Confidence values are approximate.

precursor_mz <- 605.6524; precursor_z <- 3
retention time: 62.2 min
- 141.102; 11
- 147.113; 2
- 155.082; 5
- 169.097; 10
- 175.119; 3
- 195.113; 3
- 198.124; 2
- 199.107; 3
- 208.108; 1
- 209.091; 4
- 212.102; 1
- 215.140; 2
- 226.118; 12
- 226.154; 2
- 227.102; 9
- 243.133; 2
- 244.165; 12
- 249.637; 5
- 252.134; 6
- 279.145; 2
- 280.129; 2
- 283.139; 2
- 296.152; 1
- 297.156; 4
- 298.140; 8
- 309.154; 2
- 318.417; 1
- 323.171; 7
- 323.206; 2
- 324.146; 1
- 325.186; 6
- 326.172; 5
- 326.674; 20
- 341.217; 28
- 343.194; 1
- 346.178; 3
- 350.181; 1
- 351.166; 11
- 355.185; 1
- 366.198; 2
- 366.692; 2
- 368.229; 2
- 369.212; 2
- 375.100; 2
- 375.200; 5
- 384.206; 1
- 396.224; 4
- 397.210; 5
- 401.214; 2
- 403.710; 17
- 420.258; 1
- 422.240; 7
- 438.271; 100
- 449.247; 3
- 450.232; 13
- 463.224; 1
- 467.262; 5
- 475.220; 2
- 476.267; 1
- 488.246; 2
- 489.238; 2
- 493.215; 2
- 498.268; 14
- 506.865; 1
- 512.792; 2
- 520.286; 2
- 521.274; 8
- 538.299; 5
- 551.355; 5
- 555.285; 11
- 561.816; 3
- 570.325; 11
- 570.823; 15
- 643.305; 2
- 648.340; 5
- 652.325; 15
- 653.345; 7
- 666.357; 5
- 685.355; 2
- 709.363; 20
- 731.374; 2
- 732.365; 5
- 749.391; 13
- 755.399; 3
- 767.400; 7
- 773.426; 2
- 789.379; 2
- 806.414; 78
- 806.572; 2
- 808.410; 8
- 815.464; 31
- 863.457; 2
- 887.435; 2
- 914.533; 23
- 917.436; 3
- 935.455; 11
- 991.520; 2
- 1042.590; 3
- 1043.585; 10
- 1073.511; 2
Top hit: QPAAVAQTLEPGPGPPER, 0.99
PTMs: none | Theoretical neutral mass: 1813.9323 Da | Explained intensity: 46% | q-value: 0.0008 | Taxon: Rattus norvegicus | Observed mass: 1813.935 Da
Identified fragments: y8 at 806.414, y6^2 at 326.674, y7 at 709.363, y8^2 at 403.710, y4 at 498.268, b5-NH3 at 450.232, b8-H2O at 749.391, b2 at 226.118, y9 at 935.455, y5 at 555.285, b4-NH3 at 351.166, int EP at 227.102, b6-NH3 at 521.274, b8 at 767.400, int PGP at 252.134, int PG at 155.082, int LEPG at 397.210, y4^2 at 249.637, b6 at 538.299, b5 at 467.262, b7 at 666.357, b7-H2O at 648.340, b2-NH3 at 209.091, b3 at 297.156, y7-H2O^2 at 346.178, int PP at 195.113, b5-H2O at 449.247, y9-H2O at 917.436, y1 at 175.119, int EP-CO at 199.107, b10-H2O at 991.520, int LE at 243.133, b6-H2O at 520.286, b3-H2O at 279.145, int PGPG at 309.154, y3 at 401.214, y8-NH3 at 789.379, b3-NH3 at 280.129, b9-NH3 at 863.457, int TL at 215.140, a2 at 198.124, y7^2 at 355.185, int GPG at 212.102, b2-H2O at 208.108, b4-H2O at 350.181
Likely co-fragmented peptide: APQVYTIPPPK, 2+, precursor 605.85. Ions: y1 at 147.113, b2 at 169.097, y2 at 244.165, y3 at 341.217, b4 at 396.224, y4 at 438.271, y5 at 551.355, y7 at 815.464, y8 at 914.533, y9 at 1042.590

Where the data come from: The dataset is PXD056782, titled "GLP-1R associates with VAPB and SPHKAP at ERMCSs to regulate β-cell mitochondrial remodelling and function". Sample from Rattus norvegicus. Digestion protease: trypsin. Spectra were acquired by HCD fragmentation; the instrument was Q Exactive.